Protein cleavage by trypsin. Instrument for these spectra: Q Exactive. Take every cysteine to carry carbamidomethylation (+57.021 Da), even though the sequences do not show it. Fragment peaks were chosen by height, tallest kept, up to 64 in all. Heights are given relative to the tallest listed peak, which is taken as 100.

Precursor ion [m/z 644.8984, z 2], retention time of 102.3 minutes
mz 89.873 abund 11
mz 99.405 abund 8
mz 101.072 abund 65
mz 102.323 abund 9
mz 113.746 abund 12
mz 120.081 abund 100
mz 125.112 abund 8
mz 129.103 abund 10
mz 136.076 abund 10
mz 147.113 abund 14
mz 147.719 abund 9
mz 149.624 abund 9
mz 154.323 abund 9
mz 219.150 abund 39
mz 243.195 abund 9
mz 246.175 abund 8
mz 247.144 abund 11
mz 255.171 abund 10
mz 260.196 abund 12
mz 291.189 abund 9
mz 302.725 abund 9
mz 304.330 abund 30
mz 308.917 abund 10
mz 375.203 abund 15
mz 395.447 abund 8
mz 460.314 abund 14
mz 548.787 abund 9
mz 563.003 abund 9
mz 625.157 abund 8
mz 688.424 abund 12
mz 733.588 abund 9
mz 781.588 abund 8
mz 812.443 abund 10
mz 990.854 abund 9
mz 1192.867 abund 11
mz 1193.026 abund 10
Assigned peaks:
| m/z | ion |
|---|---|
| 147.11 | y1 +K |
| 260.20 | y2 +L |
| 460.31 | y4 +SI |
| 688.42 | y6 +VE |
| 247.14 | b2 +VF |
| 375.20 | b3 +Q |
| 129.10 | y1-H2O |
| 219.15 | a2 |
| 101.07 | immonium Q |
| 120.08 | immonium F |
Putative IDs: {"VFQLLVESILK": "99%"}
Modifications: none | Monoisotopic mass: 1287.7802 Da | Error: +1.6 ppm | Matched intensity: 53% | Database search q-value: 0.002 | Observed mass: 1287.782 Da | Residues the ladder does not order: V1-F2, V6-E7, S8-I9